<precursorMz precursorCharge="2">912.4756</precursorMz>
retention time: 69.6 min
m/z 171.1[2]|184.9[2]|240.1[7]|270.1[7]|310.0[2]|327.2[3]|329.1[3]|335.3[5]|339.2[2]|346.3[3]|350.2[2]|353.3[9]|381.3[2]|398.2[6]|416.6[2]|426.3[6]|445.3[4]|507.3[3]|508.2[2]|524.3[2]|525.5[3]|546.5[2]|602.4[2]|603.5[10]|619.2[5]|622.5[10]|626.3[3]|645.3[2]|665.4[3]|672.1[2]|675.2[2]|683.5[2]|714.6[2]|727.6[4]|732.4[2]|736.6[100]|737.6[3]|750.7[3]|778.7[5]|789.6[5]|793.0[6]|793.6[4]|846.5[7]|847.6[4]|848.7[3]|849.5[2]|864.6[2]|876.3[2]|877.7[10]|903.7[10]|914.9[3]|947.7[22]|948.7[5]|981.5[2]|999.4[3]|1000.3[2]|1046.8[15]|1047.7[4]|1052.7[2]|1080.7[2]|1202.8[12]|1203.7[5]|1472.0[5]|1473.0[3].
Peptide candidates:
1) [Gln->pyro-Glu]-QKIPGDGVVTGWGTVNGR | 99%
PTMs: cyclisation to pyroglutamate on the N-terminus; Precursor error: +2.2 ppm; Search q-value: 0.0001; Order not fixed by the main ion series: Q1-K2, P4-G5, G7-V8, N16-R18
Fragment matches:
346.3	y3
445.3	y4
546.5	y5
603.5	y6
789.6	y7
846.5	y8
947.7	y9
1046.8	y10
1202.8	y12
1472.0	y15
736.6	y15^2+
240.1	b2
353.3	b3
507.3	b5
622.5	b6
778.7	b8
877.7	b9
335.3	b3-H2O
903.7	parent-H2O^2+
847.6	y8 iso1
948.7	y9 iso1
1047.7	y10 iso1
1473.0	y15 iso1

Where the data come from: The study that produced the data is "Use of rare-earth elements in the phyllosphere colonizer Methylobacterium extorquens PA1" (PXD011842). The sample under study is from Methylorubrum extorquens PA1. Peptides were generated by digestion with trypsin. Acquired on Orbitrap Fusion with HCD. Fragment m/z values are accurate only to about 0.5.